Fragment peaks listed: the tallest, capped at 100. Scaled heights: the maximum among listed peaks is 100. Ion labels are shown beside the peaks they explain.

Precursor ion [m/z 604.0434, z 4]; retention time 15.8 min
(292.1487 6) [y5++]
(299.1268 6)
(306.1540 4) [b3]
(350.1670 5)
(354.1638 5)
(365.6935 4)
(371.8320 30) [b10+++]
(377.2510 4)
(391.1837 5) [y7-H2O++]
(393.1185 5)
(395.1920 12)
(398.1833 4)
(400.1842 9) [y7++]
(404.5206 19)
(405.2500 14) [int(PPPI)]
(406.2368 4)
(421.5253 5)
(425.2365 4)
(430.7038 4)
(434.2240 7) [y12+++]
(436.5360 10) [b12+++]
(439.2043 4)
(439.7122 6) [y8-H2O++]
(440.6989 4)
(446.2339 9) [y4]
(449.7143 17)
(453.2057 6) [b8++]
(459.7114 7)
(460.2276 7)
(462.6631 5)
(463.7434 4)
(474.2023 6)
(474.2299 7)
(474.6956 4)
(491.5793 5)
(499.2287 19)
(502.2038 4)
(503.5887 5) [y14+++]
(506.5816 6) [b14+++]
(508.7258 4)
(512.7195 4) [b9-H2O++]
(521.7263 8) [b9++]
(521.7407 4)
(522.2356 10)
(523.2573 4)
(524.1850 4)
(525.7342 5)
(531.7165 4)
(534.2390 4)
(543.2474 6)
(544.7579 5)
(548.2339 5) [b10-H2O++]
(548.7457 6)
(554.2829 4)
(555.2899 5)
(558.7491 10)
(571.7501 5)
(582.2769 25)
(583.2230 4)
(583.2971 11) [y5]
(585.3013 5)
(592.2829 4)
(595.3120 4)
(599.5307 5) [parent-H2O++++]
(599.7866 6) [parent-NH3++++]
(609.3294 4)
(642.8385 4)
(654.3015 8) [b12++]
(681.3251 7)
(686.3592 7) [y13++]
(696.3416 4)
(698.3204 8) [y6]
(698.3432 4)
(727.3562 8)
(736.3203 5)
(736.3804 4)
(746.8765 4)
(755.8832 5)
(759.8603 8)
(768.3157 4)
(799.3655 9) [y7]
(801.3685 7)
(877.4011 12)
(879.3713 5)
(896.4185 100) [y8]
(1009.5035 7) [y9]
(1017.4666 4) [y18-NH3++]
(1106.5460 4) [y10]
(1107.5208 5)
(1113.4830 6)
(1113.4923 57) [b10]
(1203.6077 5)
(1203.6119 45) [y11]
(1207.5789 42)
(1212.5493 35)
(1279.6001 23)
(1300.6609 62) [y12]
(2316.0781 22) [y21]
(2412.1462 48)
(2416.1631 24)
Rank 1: PHAGHHMHHAPPPIPTDHAAER, probability 0.99
Elemental formula: C105H153N37O28S
Monoisotopic mass: 2412.1406 Da
Error: +1.6 ppm
Share of listed intensity explained: 46%
From protein: Copper resistance protein B (CCNA_01016, A0A0H3C699)
Protein positions: 66-87
Precursor neutral mass: 2412.144 Da

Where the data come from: The sample originates from Caulobacter vibrioides NA1000. The sample: strain: NA1000; medium: PYE. Proteins were cut into peptides with trypsin. These spectra were measured on timsTOF Pro.